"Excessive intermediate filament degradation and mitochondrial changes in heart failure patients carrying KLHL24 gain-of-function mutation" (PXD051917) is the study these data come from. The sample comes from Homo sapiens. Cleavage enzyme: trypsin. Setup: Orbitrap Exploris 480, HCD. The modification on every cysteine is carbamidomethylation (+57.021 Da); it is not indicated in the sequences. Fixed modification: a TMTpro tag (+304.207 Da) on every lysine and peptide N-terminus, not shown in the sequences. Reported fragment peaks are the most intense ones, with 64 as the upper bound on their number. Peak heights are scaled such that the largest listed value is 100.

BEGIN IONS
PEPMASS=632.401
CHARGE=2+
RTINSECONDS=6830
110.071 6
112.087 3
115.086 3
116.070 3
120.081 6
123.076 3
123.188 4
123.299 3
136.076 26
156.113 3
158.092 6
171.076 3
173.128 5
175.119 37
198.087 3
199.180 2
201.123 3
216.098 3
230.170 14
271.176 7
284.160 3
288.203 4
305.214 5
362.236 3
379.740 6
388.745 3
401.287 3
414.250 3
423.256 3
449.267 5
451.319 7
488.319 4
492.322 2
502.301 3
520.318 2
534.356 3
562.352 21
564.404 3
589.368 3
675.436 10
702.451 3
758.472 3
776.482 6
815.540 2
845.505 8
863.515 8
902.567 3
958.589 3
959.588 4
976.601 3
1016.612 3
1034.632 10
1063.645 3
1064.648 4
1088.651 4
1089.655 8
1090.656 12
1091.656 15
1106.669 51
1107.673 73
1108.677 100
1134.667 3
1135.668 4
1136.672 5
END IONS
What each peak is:
y1	175.119
y2	288.203
y3	401.287
y4	488.319
y5	589.368
y6	702.451
y7	815.540
y8	902.567
b1	362.236
b2	449.267
b3	562.352
b4	675.436
b5	776.482
b6	863.515
b7	976.601
y1-NH3	158.092
y2-NH3	271.176
b5-H2O	758.472
b6-H2O	845.505
b7-H2O	958.589
a3	534.356
immonium R-NH3	112.087
whole tag	305.214
b7-H2O M+1	959.588
Top candidate: GSLITSLLR
Conf.: very strong
Elemental formula: C50[13C]7H103N13[15N]2O16
Theoretical neutral mass: 1262.7883 Da
Explained intensity: 27%
Source protein: Quinone oxidoreductase PIG3 (TP53I3, Q53FA7)
Protein positions: 259-267
Species: Homo sapiens
Measured neutral mass: 1262.787 Da
Order not shown by the fragments: none